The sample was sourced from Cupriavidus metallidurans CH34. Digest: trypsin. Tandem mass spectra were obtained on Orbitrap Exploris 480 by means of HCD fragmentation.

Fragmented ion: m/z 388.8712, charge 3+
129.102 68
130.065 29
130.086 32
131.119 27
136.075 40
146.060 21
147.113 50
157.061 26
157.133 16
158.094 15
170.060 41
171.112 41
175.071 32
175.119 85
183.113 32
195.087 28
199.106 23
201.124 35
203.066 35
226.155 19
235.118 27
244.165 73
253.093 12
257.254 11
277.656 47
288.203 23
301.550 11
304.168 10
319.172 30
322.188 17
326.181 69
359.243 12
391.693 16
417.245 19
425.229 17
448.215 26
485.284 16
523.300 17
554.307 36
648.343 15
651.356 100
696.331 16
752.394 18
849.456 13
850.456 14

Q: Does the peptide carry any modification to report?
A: Negative.

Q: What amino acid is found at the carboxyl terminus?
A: Arginine, symbol R.

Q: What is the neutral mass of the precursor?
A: 1163.592 Da; that is (m/z − 1.00728) times 3.

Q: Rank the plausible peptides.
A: SDLPTPHEIR, 0.99

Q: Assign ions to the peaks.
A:
  158.09 y1-NH3
  175.07 a2
  175.12 y1
  203.07 b2
  277.66 y4++
  288.20 y2
  326.18 y5++
  417.25 y3
  425.23 y7++
  554.31 y4
  651.36 y5
  849.46 y7

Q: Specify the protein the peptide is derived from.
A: ATP-dependent Clp protease ATP-binding subunit ClpX (clpX, Q1LM63), residues 65 to 74.